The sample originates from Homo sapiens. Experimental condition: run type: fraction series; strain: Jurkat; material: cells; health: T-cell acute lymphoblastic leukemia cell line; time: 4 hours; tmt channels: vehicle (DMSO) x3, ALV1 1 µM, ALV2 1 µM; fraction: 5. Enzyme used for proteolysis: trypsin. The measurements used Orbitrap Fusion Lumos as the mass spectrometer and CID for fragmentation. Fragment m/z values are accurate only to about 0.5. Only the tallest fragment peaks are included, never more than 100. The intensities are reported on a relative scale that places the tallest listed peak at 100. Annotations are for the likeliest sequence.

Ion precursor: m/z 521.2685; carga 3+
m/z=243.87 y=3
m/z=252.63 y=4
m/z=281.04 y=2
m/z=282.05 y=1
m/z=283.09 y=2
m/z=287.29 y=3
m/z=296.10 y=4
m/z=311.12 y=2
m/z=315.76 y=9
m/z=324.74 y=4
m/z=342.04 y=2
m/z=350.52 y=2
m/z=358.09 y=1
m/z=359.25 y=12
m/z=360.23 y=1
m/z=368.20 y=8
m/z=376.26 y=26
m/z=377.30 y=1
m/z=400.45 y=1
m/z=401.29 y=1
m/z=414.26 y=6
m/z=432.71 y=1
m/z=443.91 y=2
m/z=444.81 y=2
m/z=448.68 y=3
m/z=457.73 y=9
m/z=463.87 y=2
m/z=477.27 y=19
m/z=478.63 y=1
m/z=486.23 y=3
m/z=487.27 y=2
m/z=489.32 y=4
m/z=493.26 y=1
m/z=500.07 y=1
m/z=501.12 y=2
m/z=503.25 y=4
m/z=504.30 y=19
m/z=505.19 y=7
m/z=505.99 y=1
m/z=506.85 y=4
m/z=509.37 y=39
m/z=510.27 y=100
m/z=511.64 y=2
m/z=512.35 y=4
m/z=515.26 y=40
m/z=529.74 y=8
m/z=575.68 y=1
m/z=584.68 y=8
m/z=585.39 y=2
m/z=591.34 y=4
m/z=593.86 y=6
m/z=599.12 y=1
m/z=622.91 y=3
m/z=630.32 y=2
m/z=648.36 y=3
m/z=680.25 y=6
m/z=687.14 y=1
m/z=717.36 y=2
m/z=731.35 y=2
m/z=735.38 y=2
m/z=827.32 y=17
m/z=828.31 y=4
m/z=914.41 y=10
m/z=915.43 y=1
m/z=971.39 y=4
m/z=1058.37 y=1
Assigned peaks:
y2++: 252.63
y4++: 324.74
y1-NH3+ or y5-H2O++: 359.25
y5++: 368.20
y1+: 376.26
y1+ iso1: 377.30
b5++: 414.26
b6-H2O++: 448.68
b6++: 457.73
b7-H2O++: 477.27
y2+: 504.30
y2+ iso1: 505.19
p-H2O+++: 515.26
b8++: 529.74
b9-H2O++: 584.68
y3+: 591.34
b9++: 593.86
y4-H2O+: 630.32
y4+: 648.36
b4+: 680.25
y5+: 735.38
b5+: 827.32
b5+ iso1: 828.31
b6+: 914.41
b6+ iso1: 915.43
b7+: 971.39
Assignment: [+229.1629]-DDYGFSGSQK[+229.1629]
Chance of being right: 0.99
Monoisotopic mass: 1560.7826 Da
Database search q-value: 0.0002
Protein: Serine/threonine-protein kinase WNK1 (WNK1, Q9H4A3)
Observed mass: 1560.784 Da
Residues the ladder does not order: D1-G4